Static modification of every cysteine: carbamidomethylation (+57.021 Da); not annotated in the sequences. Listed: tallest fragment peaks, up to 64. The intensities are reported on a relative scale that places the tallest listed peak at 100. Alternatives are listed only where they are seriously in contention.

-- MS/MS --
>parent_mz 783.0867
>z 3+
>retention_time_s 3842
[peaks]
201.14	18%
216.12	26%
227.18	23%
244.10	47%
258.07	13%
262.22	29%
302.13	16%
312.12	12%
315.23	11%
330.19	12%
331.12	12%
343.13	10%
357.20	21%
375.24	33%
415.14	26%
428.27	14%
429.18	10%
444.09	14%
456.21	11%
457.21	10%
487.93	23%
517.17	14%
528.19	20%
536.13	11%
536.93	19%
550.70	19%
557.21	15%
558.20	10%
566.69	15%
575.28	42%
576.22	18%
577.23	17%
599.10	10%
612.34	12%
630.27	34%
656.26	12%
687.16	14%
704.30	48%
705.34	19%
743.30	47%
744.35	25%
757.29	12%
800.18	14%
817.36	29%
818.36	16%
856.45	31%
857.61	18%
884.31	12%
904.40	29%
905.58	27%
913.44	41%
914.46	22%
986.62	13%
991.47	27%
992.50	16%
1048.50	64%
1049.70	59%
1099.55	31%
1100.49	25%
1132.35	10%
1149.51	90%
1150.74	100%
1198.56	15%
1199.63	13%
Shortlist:
1. SKDGELIIGWVTGSSIESILDK 50%
2. SKDGELIIGWVTGSSIESIIDK 50%
The sequence fits with Ile and with Leu.
Measured neutral mass: 2346.238 Da
Explained peaks, assuming the first: [(262.22, "y2"), (375.24, "y3"), (575.28, "y5"), (704.30, "y6"), (817.36, "y7"), (904.40, "y8"), (991.47, "y9"), (1048.50, "y10"), (1149.51, "y11"), (216.12, "b2"), (331.12, "b3"), (517.17, "b5"), (630.27, "b6"), (743.30, "b7"), (856.45, "b8"), (913.44, "b9"), (1099.55, "b10"), (1198.56, "b11"), (244.10, "y2-H2O"), (357.20, "y3-H2O"), (612.34, "b6-H2O"), (576.22, "y5 isotope"), (705.34, "y6 isotope"), (744.35, "b7 isotope"), (818.36, "y7 isotope"), (857.61, "b8 isotope"), (914.46, "b9 isotope"), (992.50, "y9 isotope"), (1100.49, "b10 isotope"), (1199.63, "b11 isotope")]

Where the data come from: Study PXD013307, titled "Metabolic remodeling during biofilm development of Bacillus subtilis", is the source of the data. This one is from Bacillus subtilis subsp. subtilis NCIB 3610 = ATCC 6051 = DSM 10. Recorded for this sample: strain: NCIB 3610; material: pellicle biofilm cells; time: 28 h. The sample was digested using trypsin. Fragmentation was carried out by HCD. Fragment m/z values are accurate only to about 0.5.